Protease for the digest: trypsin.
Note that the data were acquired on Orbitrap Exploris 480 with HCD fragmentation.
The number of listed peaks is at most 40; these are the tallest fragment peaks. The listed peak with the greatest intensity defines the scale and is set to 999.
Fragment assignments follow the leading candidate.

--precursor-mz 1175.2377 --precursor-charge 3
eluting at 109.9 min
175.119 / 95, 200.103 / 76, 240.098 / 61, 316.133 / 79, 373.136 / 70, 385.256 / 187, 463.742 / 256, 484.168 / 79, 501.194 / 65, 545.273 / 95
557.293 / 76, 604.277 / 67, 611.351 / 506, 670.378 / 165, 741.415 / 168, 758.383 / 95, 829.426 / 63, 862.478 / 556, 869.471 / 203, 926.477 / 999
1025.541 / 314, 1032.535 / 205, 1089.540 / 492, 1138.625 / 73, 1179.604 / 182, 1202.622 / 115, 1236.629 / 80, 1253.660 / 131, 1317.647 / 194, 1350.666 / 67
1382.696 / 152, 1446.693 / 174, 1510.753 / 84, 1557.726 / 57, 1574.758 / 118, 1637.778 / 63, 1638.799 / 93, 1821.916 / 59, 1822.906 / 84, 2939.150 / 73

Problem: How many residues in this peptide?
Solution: It contains 31 residues.

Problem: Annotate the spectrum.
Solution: 175.119 (y1) | 385.256 (y3) | 611.351 (y5) | 758.383 (y6) | 829.426 (y7) | 926.477 (y8) | 463.742 (y8(2+)) | 1089.540 (y9) | 545.273 (y9(2+)) | 1202.622 (y10) | 1317.647 (y11) | 1446.693 (y12) | 1574.758 (y13) | 557.293 (b5) | 670.378 (b6) | 741.415 (b7) | 869.471 (b8) | 1032.535 (b9) | 1179.604 (b10) | 1236.629 (b11) | 1350.666 (b12) | 1637.778 (b15) | 1821.916 (b17) | 862.478 (y8-64) | 1025.541 (y9-64) | 1138.625 (y10-64) | 1253.660 (y11-64) | 1382.696 (y12-64) | 1510.753 (y13-64) | 1557.726 (y13-17) | 200.103 (internal AQ) | 316.133 (internal PAM(+15.99)) | 373.136 (internal QED) | 501.194 (internal QQED) | 1822.906 (b17+i)

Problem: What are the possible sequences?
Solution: KLDEALAQYFGNGTELAQQEDIYPAM(+15.99)PEPIR
Estimated confidence: high

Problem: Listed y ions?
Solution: y1, y3, y5, y6, y7, y8, y9, y10, y11, y12 and y13.

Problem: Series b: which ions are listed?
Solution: b5, b6, b7, b8, b9, b10, b11, b12, b15 and b17.

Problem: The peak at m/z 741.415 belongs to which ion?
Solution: For m/z 741.415, the assignment is b7: the first 7 residues (KLDEALA), charge 1+.

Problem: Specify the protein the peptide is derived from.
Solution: DNA topoisomerase 3-alpha (TOP3A, Q13472), residues 626 to 656.